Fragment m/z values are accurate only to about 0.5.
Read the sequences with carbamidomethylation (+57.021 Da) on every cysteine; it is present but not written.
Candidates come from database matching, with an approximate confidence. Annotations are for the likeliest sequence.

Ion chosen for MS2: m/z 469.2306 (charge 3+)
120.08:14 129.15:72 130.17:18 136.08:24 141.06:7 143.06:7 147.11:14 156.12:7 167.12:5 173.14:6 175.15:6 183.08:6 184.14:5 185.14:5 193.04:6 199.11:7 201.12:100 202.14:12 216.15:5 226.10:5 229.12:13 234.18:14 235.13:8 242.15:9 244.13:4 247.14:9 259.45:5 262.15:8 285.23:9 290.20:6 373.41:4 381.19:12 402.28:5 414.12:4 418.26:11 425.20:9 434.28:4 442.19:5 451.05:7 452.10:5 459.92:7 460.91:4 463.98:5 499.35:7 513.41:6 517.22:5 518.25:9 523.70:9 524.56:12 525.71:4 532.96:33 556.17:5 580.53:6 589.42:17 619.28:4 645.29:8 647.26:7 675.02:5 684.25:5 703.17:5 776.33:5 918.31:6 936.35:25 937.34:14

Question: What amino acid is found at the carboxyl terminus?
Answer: K = lysine.

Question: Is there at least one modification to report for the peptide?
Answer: No modification to report.

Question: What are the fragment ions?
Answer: y1 +K (147.11) | y2 +S (234.18) | y3 +F (381.19) | y4 +H (518.25) | y5 +E (647.26) | y6 +E (776.33) | y7 +C (936.35) | y8^2 +K (532.96) | y9^2 +I (589.42) | b2 +DI (229.12) | b8^2 (513.41) | y1-H2O (129.15) | y2-H2O (216.15) | y8-H2O^2 (523.70) | a2 (201.12) | Imm-F (120.08) | y7+i (937.34)

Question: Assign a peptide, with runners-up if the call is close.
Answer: DIIKCEEHFSK, probability 0.99

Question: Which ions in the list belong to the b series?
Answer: b2 and b8.

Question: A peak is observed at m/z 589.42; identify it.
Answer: The ion y9^2 gives the peak at m/z 589.42; it corresponds to the last 9 residues (IKCEEHFSK), charge 2+.